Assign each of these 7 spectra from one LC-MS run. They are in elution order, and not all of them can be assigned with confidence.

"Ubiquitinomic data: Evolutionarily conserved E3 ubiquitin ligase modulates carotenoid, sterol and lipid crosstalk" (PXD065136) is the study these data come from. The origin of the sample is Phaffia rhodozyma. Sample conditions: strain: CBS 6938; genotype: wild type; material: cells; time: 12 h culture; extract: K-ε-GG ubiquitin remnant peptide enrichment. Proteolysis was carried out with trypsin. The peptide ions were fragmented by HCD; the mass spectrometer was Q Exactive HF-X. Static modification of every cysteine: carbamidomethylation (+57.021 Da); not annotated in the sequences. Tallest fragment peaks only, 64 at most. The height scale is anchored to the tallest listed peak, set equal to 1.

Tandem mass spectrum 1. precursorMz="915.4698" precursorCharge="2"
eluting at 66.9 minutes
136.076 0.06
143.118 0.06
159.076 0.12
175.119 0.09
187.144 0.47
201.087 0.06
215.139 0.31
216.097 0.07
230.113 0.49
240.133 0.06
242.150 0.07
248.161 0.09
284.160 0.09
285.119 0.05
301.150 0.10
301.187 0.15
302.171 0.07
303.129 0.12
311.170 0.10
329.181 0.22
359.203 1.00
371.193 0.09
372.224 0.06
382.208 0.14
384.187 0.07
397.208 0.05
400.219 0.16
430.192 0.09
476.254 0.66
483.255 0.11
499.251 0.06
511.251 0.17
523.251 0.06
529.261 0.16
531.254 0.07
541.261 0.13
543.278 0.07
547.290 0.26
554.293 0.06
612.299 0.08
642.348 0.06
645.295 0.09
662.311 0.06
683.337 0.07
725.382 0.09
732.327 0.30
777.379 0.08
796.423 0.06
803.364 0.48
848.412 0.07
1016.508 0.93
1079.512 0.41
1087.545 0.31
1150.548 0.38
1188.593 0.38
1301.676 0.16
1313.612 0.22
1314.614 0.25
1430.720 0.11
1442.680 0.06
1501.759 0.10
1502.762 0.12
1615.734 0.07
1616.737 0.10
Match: SAAVAELTAPAATEAPMTK, probability 99%
PTMs: none | Molecular formula: C78H132N20O28S | Error: +0.5 ppm | Matched intensity: 50%
Explained peaks:
136.076 0.06 <unassigned>
143.118 0.06 <unassigned>
159.076 0.12 <b2>
175.119 0.09 <unassigned>
187.144 0.47 <unassigned>
201.087 0.06 <int. AE>
215.139 0.31 <unassigned>
216.097 0.07 <unassigned>
230.113 0.49 <b3>
240.133 0.06 <int. APA>
242.150 0.07 <int. AAV>
248.161 0.09 <y2>
284.160 0.09 <unassigned>
285.119 0.05 <unassigned>
301.150 0.10 <unassigned>
301.187 0.15 <a4>
302.171 0.07 <unassigned>
303.129 0.12 <unassigned>
311.170 0.10 <b4-H2O>
329.181 0.22 <b4>
359.203 1.00 <unassigned>
371.193 0.09 <int. AVAE>
372.224 0.06 <a5>
382.208 0.14 <b5-H2O>
384.187 0.07 <unassigned>
397.208 0.05 <unassigned>
400.219 0.16 <b5>
430.192 0.09 <unassigned>
476.254 0.66 <y4>
483.255 0.11 <unassigned>
499.251 0.06 <unassigned>
511.251 0.17 <b6-H2O>
523.251 0.06 <unassigned>
529.261 0.16 <b6>
531.254 0.07 <unassigned>
541.261 0.13 <int. PAATEA>
543.278 0.07 <unassigned>
547.290 0.26 <y5>
554.293 0.06 <unassigned>
612.299 0.08 <unassigned>
642.348 0.06 <b7>
645.295 0.09 <unassigned>
662.311 0.06 <unassigned>
683.337 0.07 <unassigned>
725.382 0.09 <b8-H2O>
732.327 0.30 <unassigned>
777.379 0.08 <y7>
796.423 0.06 <b9-H2O>
803.364 0.48 <unassigned>
848.412 0.07 <y8>
1016.508 0.93 <y10>
1079.512 0.41 <unassigned>
1087.545 0.31 <y11>
1150.548 0.38 <unassigned>
1188.593 0.38 <y12>
1301.676 0.16 <y13>
1313.612 0.22 <unassigned>
1314.614 0.25 <unassigned>
1430.720 0.11 <y14>
1442.680 0.06 <unassigned>
1501.759 0.10 <y15>
1502.762 0.12 <y15 isotope>
1615.734 0.07 <unassigned>
1616.737 0.10 <unassigned>
Looks chimeric with: TLSSQYAYLASNGDPSR (2+, m/z 915.44): y1 175.119, b2 215.139, b3 302.171, y3 359.203, y5 531.254, y6 645.295, y7 732.327, y8 803.364, y10 1079.512, y11 1150.548, y12 1313.612, y15 1615.734

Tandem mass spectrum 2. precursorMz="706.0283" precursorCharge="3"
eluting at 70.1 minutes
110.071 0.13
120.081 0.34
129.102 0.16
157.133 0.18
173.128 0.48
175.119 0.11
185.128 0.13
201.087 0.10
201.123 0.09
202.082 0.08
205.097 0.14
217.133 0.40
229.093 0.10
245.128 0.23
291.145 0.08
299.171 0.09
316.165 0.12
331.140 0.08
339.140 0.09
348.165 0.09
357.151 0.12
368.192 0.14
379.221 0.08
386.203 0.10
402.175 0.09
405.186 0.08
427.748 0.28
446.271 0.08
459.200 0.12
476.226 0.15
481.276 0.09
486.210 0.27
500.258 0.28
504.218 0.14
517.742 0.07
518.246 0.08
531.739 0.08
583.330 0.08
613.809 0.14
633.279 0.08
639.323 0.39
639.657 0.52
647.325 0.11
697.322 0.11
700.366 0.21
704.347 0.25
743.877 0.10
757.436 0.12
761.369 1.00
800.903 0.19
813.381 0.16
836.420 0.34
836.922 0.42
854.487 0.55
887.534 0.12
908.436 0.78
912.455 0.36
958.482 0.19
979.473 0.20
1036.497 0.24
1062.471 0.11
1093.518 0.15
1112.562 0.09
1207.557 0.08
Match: SLPFANSPSHSHPPPFLQR, probability 90%
PTMs: none | Molecular formula: C97H142N28O26 | Error: -0.9 ppm | Matched intensity: 37%
Explained peaks:
110.071 0.13 <immonium H>
120.081 0.34 <immonium F>
129.102 0.16 <unassigned>
157.133 0.18 <unassigned>
173.128 0.48 <a2>
175.119 0.11 <y1>
185.128 0.13 <unassigned>
201.087 0.10 <unassigned>
201.123 0.09 <b2>
202.082 0.08 <unassigned>
205.097 0.14 <unassigned>
217.133 0.40 <unassigned>
229.093 0.10 <unassigned>
245.128 0.23 <unassigned>
291.145 0.08 <unassigned>
299.171 0.09 <unassigned>
316.165 0.12 <int. PFA>
331.140 0.08 <unassigned>
339.140 0.09 <unassigned>
348.165 0.09 <unassigned>
357.151 0.12 <unassigned>
368.192 0.14 <unassigned>
379.221 0.08 <y6(2+)>
386.203 0.10 <unassigned>
402.175 0.09 <unassigned>
405.186 0.08 <unassigned>
427.748 0.28 <y7(2+)>
446.271 0.08 <unassigned>
459.200 0.12 <unassigned>
476.226 0.15 <unassigned>
481.276 0.09 <unassigned>
486.210 0.27 <unassigned>
500.258 0.28 <unassigned>
504.218 0.14 <unassigned>
517.742 0.07 <unassigned>
518.246 0.08 <unassigned>
531.739 0.08 <unassigned>
583.330 0.08 <unassigned>
613.809 0.14 <unassigned>
633.279 0.08 <unassigned>
639.323 0.39 <y17(3+)>
639.657 0.52 <y17(3+) isotope>
647.325 0.11 <unassigned>
697.322 0.11 <unassigned>
700.366 0.21 <y12(2+)>
704.347 0.25 <unassigned>
743.877 0.10 <y13(2+)>
757.436 0.12 <y6>
761.369 1.00 <unassigned>
800.903 0.19 <y14(2+)>
813.381 0.16 <unassigned>
836.420 0.34 <y15(2+)>
836.922 0.42 <y15(2+) isotope>
854.487 0.55 <y7>
887.534 0.12 <unassigned>
908.436 0.78 <unassigned>
912.455 0.36 <unassigned>
958.482 0.19 <y17(2+)>
979.473 0.20 <unassigned>
1036.497 0.24 <unassigned>
1062.471 0.11 <unassigned>
1093.518 0.15 <unassigned>
1112.562 0.09 <unassigned>
1207.557 0.08 <unassigned>

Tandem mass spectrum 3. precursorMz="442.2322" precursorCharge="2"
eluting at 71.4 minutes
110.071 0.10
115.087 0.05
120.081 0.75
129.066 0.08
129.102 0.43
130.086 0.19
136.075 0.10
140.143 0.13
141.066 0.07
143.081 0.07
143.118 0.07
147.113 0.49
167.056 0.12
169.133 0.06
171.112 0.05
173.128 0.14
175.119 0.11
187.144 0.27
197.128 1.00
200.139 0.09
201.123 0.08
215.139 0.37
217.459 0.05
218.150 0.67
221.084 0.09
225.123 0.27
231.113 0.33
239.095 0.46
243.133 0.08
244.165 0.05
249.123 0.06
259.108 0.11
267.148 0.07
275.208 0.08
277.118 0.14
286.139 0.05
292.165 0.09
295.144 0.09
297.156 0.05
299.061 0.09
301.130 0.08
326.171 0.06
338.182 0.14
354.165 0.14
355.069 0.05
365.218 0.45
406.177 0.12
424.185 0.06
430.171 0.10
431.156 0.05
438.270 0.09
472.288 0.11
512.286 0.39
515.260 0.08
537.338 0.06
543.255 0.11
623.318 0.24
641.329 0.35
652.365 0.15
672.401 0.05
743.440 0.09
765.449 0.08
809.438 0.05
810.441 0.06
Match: ELEFFAK, probability 99%
PTMs: none | Molecular formula: C43H62N8O12 | Error: +1.3 ppm | Matched intensity: 52%
Explained peaks:
110.071 0.10 <unassigned>
115.087 0.05 <unassigned>
120.081 0.75 <immonium F>
129.066 0.08 <unassigned>
129.102 0.43 <y1-H2O>
130.086 0.19 <y1-NH3>
136.075 0.10 <unassigned>
140.143 0.13 <unassigned>
141.066 0.07 <unassigned>
143.081 0.07 <unassigned>
143.118 0.07 <unassigned>
147.113 0.49 <y1>
167.056 0.12 <unassigned>
169.133 0.06 <unassigned>
171.112 0.05 <unassigned>
173.128 0.14 <unassigned>
175.119 0.11 <unassigned>
187.144 0.27 <unassigned>
197.128 1.00 <unassigned>
200.139 0.09 <y2-H2O>
201.123 0.08 <y2-NH3>
215.139 0.37 <a2>
217.459 0.05 <unassigned>
218.150 0.67 <y2>
221.084 0.09 <unassigned>
225.123 0.27 <b2-H2O>
231.113 0.33 <unassigned>
239.095 0.46 <unassigned>
243.133 0.08 <b2>
244.165 0.05 <unassigned>
249.123 0.06 <int. EF-CO>
259.108 0.11 <int. EF-H2O>
267.148 0.07 <int. FF-CO>
275.208 0.08 <unassigned>
277.118 0.14 <int. EF>
286.139 0.05 <unassigned>
292.165 0.09 <unassigned>
295.144 0.09 <int. FF>
297.156 0.05 <unassigned>
299.061 0.09 <unassigned>
301.130 0.08 <unassigned>
326.171 0.06 <unassigned>
338.182 0.14 <unassigned>
354.165 0.14 <b3-H2O>
355.069 0.05 <unassigned>
365.218 0.45 <y3>
406.177 0.12 <int. EFF-H2O>
424.185 0.06 <int. EFF>
430.171 0.10 <unassigned>
431.156 0.05 <unassigned>
438.270 0.09 <unassigned>
472.288 0.11 <unassigned>
512.286 0.39 <y4>
515.260 0.08 <unassigned>
537.338 0.06 <unassigned>
543.255 0.11 <unassigned>
623.318 0.24 <y5-H2O>
641.329 0.35 <y5>
652.365 0.15 <unassigned>
672.401 0.05 <unassigned>
743.440 0.09 <unassigned>
765.449 0.08 <unassigned>
809.438 0.05 <unassigned>
810.441 0.06 <unassigned>

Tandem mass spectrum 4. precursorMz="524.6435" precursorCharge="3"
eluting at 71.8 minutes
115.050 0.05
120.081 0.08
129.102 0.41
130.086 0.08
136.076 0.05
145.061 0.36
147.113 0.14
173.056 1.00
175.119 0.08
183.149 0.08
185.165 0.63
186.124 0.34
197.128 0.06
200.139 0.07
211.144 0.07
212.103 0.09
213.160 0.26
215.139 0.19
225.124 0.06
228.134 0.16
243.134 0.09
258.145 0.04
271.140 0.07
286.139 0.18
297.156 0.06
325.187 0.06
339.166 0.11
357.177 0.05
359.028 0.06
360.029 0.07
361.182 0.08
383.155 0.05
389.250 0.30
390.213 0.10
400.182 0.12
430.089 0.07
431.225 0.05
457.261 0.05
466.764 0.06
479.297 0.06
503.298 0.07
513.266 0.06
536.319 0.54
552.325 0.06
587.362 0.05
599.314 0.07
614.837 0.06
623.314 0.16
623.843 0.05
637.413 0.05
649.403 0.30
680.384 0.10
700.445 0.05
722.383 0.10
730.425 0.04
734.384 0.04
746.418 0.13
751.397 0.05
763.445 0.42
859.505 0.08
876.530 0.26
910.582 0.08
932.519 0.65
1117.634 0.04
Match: LVIEGKPIVVYGER, probability 99%
PTMs: none | Molecular formula: C73H122N18O20 | Error: +0.2 ppm | Matched intensity: 24%
Explained peaks:
115.050 0.05 <unassigned>
120.081 0.08 <unassigned>
129.102 0.41 <unassigned>
130.086 0.08 <unassigned>
136.076 0.05 <immonium Y>
145.061 0.36 <unassigned>
147.113 0.14 <unassigned>
173.056 1.00 <unassigned>
175.119 0.08 <y1>
183.149 0.08 <unassigned>
185.165 0.63 <a2>
186.124 0.34 <unassigned>
197.128 0.06 <unassigned>
200.139 0.07 <unassigned>
211.144 0.07 <unassigned>
212.103 0.09 <unassigned>
213.160 0.26 <b2>
215.139 0.19 <unassigned>
225.124 0.06 <unassigned>
228.134 0.16 <unassigned>
243.134 0.09 <unassigned>
258.145 0.04 <unassigned>
271.140 0.07 <unassigned>
286.139 0.18 <unassigned>
297.156 0.06 <unassigned>
325.187 0.06 <unassigned>
339.166 0.11 <unassigned>
357.177 0.05 <unassigned>
359.028 0.06 <unassigned>
360.029 0.07 <unassigned>
361.182 0.08 <y3>
383.155 0.05 <unassigned>
389.250 0.30 <unassigned>
390.213 0.10 <unassigned>
400.182 0.12 <unassigned>
430.089 0.07 <unassigned>
431.225 0.05 <unassigned>
457.261 0.05 <unassigned>
466.764 0.06 <y8(2+)>
479.297 0.06 <unassigned>
503.298 0.07 <unassigned>
513.266 0.06 <unassigned>
536.319 0.54 <unassigned>
552.325 0.06 <unassigned>
587.362 0.05 <unassigned>
599.314 0.07 <unassigned>
614.837 0.06 <y11-H2O(2+)>
623.314 0.16 <y5>
623.843 0.05 <y11(2+)>
637.413 0.05 <unassigned>
649.403 0.30 <unassigned>
680.384 0.10 <y12(2+)>
700.445 0.05 <unassigned>
722.383 0.10 <y6>
730.425 0.04 <unassigned>
734.384 0.04 <unassigned>
746.418 0.13 <unassigned>
751.397 0.05 <unassigned>
763.445 0.42 <unassigned>
859.505 0.08 <unassigned>
876.530 0.26 <unassigned>
910.582 0.08 <unassigned>
932.519 0.65 <y8>
1117.634 0.04 <y10>

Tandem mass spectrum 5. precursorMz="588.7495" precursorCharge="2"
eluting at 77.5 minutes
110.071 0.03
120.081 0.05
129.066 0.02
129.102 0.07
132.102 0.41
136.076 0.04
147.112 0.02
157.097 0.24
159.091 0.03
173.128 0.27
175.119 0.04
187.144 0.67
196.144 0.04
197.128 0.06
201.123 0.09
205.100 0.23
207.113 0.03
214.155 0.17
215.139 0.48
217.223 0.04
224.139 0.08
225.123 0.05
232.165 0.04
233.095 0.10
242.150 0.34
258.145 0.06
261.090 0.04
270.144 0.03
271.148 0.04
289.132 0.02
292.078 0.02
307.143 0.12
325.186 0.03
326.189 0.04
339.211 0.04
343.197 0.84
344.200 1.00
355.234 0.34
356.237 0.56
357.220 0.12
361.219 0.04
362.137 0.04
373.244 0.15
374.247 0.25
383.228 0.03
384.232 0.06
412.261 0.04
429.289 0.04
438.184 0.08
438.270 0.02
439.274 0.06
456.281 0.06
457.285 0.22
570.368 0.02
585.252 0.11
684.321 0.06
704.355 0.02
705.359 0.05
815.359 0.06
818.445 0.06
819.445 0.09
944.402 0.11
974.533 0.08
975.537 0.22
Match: TMEMVFMCK, probability 90%
PTMs: only the fixed ones | Molecular formula: C49H81N11O14S4 | Error: -0.2 ppm | Matched intensity: 12%
Explained peaks:
110.071 0.03 <unassigned>
120.081 0.05 <immonium F>
129.066 0.02 <unassigned>
129.102 0.07 <y1-H2O>
132.102 0.41 <unassigned>
136.076 0.04 <unassigned>
147.112 0.02 <y1>
157.097 0.24 <unassigned>
159.091 0.03 <unassigned>
173.128 0.27 <unassigned>
175.119 0.04 <unassigned>
187.144 0.67 <unassigned>
196.144 0.04 <unassigned>
197.128 0.06 <unassigned>
201.123 0.09 <unassigned>
205.100 0.23 <a2>
207.113 0.03 <unassigned>
214.155 0.17 <unassigned>
215.139 0.48 <unassigned>
217.223 0.04 <unassigned>
224.139 0.08 <unassigned>
225.123 0.05 <unassigned>
232.165 0.04 <unassigned>
233.095 0.10 <b2>
242.150 0.34 <unassigned>
258.145 0.06 <unassigned>
261.090 0.04 <unassigned>
270.144 0.03 <unassigned>
271.148 0.04 <unassigned>
289.132 0.02 <y2-H2O>
292.078 0.02 <unassigned>
307.143 0.12 <y2>
325.186 0.03 <unassigned>
326.189 0.04 <unassigned>
339.211 0.04 <unassigned>
343.197 0.84 <unassigned>
344.200 1.00 <unassigned>
355.234 0.34 <unassigned>
356.237 0.56 <unassigned>
357.220 0.12 <unassigned>
361.219 0.04 <unassigned>
362.137 0.04 <b3>
373.244 0.15 <unassigned>
374.247 0.25 <unassigned>
383.228 0.03 <unassigned>
384.232 0.06 <unassigned>
412.261 0.04 <unassigned>
429.289 0.04 <unassigned>
438.184 0.08 <y3>
438.270 0.02 <unassigned>
439.274 0.06 <unassigned>
456.281 0.06 <unassigned>
457.285 0.22 <unassigned>
570.368 0.02 <unassigned>
585.252 0.11 <y4>
684.321 0.06 <y5>
704.355 0.02 <unassigned>
705.359 0.05 <unassigned>
815.359 0.06 <y6>
818.445 0.06 <unassigned>
819.445 0.09 <unassigned>
944.402 0.11 <y7>
974.533 0.08 <unassigned>
975.537 0.22 <unassigned>

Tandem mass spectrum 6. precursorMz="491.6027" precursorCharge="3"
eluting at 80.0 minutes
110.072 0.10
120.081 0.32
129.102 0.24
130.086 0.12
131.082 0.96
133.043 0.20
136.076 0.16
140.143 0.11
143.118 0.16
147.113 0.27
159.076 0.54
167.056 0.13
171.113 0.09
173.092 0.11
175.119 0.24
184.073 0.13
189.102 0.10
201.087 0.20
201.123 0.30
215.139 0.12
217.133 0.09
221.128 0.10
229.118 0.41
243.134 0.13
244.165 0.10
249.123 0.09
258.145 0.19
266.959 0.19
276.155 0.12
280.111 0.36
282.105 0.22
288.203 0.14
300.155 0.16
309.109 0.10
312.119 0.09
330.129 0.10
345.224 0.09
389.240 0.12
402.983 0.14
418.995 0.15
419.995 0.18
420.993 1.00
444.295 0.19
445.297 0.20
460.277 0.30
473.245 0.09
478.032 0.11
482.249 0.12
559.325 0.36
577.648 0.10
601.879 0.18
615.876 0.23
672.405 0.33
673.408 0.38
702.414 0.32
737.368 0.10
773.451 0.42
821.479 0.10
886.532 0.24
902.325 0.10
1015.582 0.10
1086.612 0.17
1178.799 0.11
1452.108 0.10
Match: SAVEAELAK(gg)ALEK, probability 99%
PTMs: a diglycine remnant of ubiquitin on K9 | Molecular formula: C63H109N17O23 | Error: -1.3 ppm | Matched intensity: 34%
Explained peaks:
110.072 0.10 <unassigned>
120.081 0.32 <unassigned>
129.102 0.24 <y1-H2O>
130.086 0.12 <y1-NH3>
131.082 0.96 <a2>
133.043 0.20 <unassigned>
136.076 0.16 <unassigned>
140.143 0.11 <unassigned>
143.118 0.16 <unassigned>
147.113 0.27 <y1>
159.076 0.54 <b2>
167.056 0.13 <unassigned>
171.113 0.09 <unassigned>
173.092 0.11 <unassigned>
175.119 0.24 <unassigned>
184.073 0.13 <unassigned>
189.102 0.10 <unassigned>
201.087 0.20 <unassigned>
201.123 0.30 <unassigned>
215.139 0.12 <unassigned>
217.133 0.09 <unassigned>
221.128 0.10 <unassigned>
229.118 0.41 <unassigned>
243.134 0.13 <unassigned>
244.165 0.10 <unassigned>
249.123 0.09 <unassigned>
258.145 0.19 <b3>
266.959 0.19 <unassigned>
276.155 0.12 <y2>
280.111 0.36 <unassigned>
282.105 0.22 <unassigned>
288.203 0.14 <unassigned>
300.155 0.16 <int. AVE>
309.109 0.10 <unassigned>
312.119 0.09 <int. EAE-H2O>
330.129 0.10 <int. EAE>
345.224 0.09 <unassigned>
389.240 0.12 <y3>
402.983 0.14 <unassigned>
418.995 0.15 <unassigned>
419.995 0.18 <unassigned>
420.993 1.00 <unassigned>
444.295 0.19 <unassigned>
445.297 0.20 <unassigned>
460.277 0.30 <y4>
473.245 0.09 <unassigned>
478.032 0.11 <unassigned>
482.249 0.12 <unassigned>
559.325 0.36 <unassigned>
577.648 0.10 <unassigned>
601.879 0.18 <unassigned>
615.876 0.23 <unassigned>
672.405 0.33 <unassigned>
673.408 0.38 <unassigned>
702.414 0.32 <y5>
737.368 0.10 <unassigned>
773.451 0.42 <y6>
821.479 0.10 <unassigned>
886.532 0.24 <y7>
902.325 0.10 <unassigned>
1015.582 0.10 <y8>
1086.612 0.17 <y9>
1178.799 0.11 <unassigned>
1452.108 0.10 <unassigned>

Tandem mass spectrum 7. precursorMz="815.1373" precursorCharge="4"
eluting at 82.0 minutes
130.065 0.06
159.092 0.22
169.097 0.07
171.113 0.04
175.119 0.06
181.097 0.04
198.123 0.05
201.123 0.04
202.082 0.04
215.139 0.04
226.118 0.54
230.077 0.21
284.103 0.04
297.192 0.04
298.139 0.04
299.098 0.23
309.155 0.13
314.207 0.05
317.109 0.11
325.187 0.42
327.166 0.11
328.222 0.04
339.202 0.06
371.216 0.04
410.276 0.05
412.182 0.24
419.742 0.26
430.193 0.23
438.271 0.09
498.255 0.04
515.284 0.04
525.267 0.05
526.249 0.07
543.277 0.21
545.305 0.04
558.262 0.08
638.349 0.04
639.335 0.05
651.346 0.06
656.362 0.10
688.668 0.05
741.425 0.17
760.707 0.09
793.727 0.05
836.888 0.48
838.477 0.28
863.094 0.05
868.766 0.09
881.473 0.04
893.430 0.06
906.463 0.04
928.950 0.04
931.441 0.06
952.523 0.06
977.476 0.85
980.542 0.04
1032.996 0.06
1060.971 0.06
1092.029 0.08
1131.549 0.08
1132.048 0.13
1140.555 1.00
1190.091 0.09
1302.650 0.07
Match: K(gg)AAAGDEKGWYSNPTENDAWNPPVALADR, probability 60%
Explained peaks:
130.065 0.06 <unassigned>
159.092 0.22 <immonium W>
169.097 0.07 <unassigned>
171.113 0.04 <unassigned>
175.119 0.06 <y1>
181.097 0.04 <y3(2+)>
198.123 0.05 <unassigned>
201.123 0.04 <unassigned>
202.082 0.04 <unassigned>
215.139 0.04 <unassigned>
226.118 0.54 <unassigned>
230.077 0.21 <unassigned>
284.103 0.04 <unassigned>
297.192 0.04 <unassigned>
298.139 0.04 <unassigned>
299.098 0.23 <unassigned>
309.155 0.13 <int. NPP>
314.207 0.05 <unassigned>
317.109 0.11 <unassigned>
325.187 0.42 <unassigned>
327.166 0.11 <unassigned>
328.222 0.04 <unassigned>
339.202 0.06 <unassigned>
371.216 0.04 <y7(2+)>
410.276 0.05 <unassigned>
412.182 0.24 <unassigned>
419.742 0.26 <y8(2+)>
430.193 0.23 <int. GDEK>
438.271 0.09 <unassigned>
498.255 0.04 <unassigned>
515.284 0.04 <unassigned>
525.267 0.05 <unassigned>
526.249 0.07 <unassigned>
543.277 0.21 <unassigned>
545.305 0.04 <y5>
558.262 0.08 <unassigned>
638.349 0.04 <unassigned>
639.335 0.05 <unassigned>
651.346 0.06 <unassigned>
656.362 0.10 <unassigned>
688.668 0.05 <unassigned>
741.425 0.17 <y7>
760.707 0.09 <unassigned>
793.727 0.05 <unassigned>
836.888 0.48 <b15-H2O(2+)>
838.477 0.28 <y8>
863.094 0.05 <unassigned>
868.766 0.09 <unassigned>
881.473 0.04 <unassigned>
893.430 0.06 <unassigned>
906.463 0.04 <unassigned>
928.950 0.04 <unassigned>
931.441 0.06 <y17-H2O(2+)>
952.523 0.06 <y9>
977.476 0.85 <unassigned>
980.542 0.04 <unassigned>
1032.996 0.06 <unassigned>
1060.971 0.06 <unassigned>
1092.029 0.08 <unassigned>
1131.549 0.08 <unassigned>
1132.048 0.13 <unassigned>
1140.555 1.00 <unassigned>
1190.091 0.09 <unassigned>
1302.650 0.07 <unassigned>